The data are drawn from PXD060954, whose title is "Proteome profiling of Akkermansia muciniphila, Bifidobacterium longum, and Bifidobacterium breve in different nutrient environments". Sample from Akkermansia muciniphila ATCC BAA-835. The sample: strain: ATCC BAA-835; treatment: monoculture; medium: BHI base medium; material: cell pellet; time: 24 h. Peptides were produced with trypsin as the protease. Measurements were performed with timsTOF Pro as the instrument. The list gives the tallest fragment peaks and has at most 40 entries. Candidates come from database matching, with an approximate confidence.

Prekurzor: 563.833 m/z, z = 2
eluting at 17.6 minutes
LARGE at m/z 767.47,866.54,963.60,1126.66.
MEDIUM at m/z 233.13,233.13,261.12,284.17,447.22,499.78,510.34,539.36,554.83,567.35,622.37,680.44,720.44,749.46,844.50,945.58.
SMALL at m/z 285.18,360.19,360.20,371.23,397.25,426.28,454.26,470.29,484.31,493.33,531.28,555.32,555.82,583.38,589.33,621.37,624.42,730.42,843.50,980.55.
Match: YPVSGLLIHK
Reliability: 0.99
Modifications: none
Calculated monoisotopic mass: 1125.6546 Da
Explained intensity: 82%
Cleavages seen: 8 of 9
Protein: Glycine dehydrogenase (decarboxylating) (gcvP, B2UNH4)
Protein positions: 906-915
Taxon: Akkermansia muciniphila
Measured neutral mass: 1125.651 Da
Peptide ends: one end was not made by the enzyme
Peak assignments:
- y9, 963.60
- prec, 1126.66
- y7, 767.47
- y8, 866.54
- y6, 680.44
- y7-H2O, 749.46
- y4, 510.34
- b2, 261.12
- a2, 233.13
- b4, 447.22
- y9-H2O, 945.58
- y2, 284.17
- prec-H2O(2+), 554.83
- y3, 397.25
- b3, 360.20
- b8, 843.50
- b7, 730.42
- internal PVSGL, 454.26
- prec-NH3(2+), 555.32
- b9, 980.55